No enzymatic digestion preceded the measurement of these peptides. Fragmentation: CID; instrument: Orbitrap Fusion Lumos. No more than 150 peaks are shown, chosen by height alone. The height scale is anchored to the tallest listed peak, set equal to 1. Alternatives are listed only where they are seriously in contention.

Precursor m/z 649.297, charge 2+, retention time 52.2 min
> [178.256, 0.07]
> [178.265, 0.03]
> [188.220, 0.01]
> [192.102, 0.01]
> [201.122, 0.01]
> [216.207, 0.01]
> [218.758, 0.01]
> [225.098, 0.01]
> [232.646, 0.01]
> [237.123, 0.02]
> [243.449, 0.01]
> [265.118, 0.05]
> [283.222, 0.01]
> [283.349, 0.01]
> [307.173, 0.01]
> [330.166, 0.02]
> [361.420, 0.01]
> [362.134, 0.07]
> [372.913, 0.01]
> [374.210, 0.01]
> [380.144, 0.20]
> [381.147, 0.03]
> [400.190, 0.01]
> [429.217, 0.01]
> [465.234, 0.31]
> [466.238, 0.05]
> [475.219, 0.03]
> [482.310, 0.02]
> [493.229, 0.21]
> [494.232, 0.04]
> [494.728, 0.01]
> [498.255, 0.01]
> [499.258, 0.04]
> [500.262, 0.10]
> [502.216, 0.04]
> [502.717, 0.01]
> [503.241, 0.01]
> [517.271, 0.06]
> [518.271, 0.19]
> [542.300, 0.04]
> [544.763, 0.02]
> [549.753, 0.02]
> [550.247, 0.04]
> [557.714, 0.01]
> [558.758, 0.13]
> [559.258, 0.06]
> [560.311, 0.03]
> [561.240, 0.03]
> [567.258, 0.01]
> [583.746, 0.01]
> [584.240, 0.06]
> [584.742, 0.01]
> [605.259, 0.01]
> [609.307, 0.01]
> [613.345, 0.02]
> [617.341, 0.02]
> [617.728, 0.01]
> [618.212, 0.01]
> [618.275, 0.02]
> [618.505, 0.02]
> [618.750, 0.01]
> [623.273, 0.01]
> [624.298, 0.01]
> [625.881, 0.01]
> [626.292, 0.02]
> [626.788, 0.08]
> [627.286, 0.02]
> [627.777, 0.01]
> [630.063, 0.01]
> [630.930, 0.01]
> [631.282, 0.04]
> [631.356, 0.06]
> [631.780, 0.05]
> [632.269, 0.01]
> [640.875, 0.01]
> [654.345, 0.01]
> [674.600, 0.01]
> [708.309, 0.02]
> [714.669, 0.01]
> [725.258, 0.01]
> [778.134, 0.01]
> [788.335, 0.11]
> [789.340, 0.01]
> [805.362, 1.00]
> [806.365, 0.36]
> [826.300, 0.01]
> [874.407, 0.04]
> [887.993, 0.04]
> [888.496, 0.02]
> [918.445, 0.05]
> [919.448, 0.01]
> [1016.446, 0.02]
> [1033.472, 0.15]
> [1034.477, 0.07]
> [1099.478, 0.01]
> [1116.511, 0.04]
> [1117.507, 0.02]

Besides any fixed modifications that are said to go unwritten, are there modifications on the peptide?
No modification to report.

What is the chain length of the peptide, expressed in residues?
Length: 10 residues.

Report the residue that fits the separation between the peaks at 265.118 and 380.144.
A gap of 115.026 fits aspartate (D), residue mass 115.027.

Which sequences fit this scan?
YTDIPFHNQY
Probability correct: 99%

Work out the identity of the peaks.
237.123 a2
265.118 b2
330.166 int. TDI
362.134 b3-18
380.144 b3
381.147 b3 iso1
465.234 a4
466.238 a4 iso1
475.219 b4-18
493.229 b4
494.232 b4 iso1
549.753 b9-18(2+)
550.247 b9-17(2+)
558.758 b9(2+)
559.258 b9(2+) iso1
561.240 y4
708.309 y5
788.335 y6-17
789.340 y6-17 iso1
805.362 y6
806.365 y6 iso1
874.407 b7
918.445 y7
919.448 y7 iso1
1016.446 y8-17
1033.472 y8
1034.477 y8 iso1
1099.478 b9-17
1116.511 b9
1117.507 b9 iso1

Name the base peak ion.
Identity of m/z 805.362: y6 - the last 6 residues (PFHNQY), charge 1+.

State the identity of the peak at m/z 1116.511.
The ion observed at m/z 1116.511 is b9. It represents the first 9 residues (YTDIPFHNQ), charge 1+.

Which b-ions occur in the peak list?
b2, b3, b4, b7 and b9.

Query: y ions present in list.
y4, y5, y6, y7 and y8.